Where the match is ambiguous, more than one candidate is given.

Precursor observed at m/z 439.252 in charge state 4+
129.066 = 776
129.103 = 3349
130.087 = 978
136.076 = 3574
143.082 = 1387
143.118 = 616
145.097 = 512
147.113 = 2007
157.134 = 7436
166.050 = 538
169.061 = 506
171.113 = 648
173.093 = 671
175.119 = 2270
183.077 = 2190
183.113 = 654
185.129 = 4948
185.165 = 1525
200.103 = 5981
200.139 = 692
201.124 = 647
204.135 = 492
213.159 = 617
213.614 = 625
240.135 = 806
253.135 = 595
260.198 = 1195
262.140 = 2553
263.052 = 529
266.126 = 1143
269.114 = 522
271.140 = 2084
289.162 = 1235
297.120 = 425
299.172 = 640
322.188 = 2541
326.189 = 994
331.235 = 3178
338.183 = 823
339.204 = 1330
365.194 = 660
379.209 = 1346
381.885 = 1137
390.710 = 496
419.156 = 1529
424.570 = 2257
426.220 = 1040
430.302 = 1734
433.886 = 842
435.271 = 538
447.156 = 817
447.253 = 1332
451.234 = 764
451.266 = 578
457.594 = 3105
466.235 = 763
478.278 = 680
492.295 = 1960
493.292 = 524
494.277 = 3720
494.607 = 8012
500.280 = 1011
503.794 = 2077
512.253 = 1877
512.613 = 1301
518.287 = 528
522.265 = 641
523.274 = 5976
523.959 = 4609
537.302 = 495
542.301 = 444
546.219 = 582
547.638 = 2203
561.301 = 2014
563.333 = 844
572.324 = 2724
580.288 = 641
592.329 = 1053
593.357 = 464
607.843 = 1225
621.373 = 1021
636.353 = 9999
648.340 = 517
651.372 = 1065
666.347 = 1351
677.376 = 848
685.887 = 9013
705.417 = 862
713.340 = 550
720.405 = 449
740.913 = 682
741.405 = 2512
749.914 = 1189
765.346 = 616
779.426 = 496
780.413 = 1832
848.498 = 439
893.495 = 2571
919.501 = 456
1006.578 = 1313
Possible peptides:
1. LAAQVGAHLLEKPHGGR	0.99
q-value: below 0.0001; Neutral mass: 1752.979 Da
Marked peaks:
y12^2	636.353
y13^2	685.887
a2	157.134
int AQ	200.103
y5	523.274
b2	185.129
y15^3	523.959
y13^3	457.594
y10^2	572.324
y8	893.495
y5^2	262.140
int AHL	322.188
y14-NH3^2	741.405
y1	175.119
y12^3	424.570
y16^3	547.638
int AAQ	271.140
y9^2	503.794
y7	780.413
int AA	143.082
int GAHL	379.209
y8^2	447.253
y9	1006.578
y3	289.162
y11^2	607.843
y14^2	749.914
int GAH	266.126
y10^3	381.885
y6	651.372
y4	426.220
y14^3	500.280
y6^2	326.189
y13-NH3^2	677.376
int GA	129.066
y14-H2O^2	740.913
int VGAH	365.194
int AQV	299.172
y4^2	213.614
int AHLL	435.271
y7^2	390.710

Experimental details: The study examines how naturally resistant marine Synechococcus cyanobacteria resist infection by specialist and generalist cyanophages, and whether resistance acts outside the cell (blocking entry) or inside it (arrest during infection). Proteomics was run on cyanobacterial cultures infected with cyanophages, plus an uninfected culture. The protease used was trypsin. Spectra were acquired by HCD fragmentation; the instrument was Q Exactive.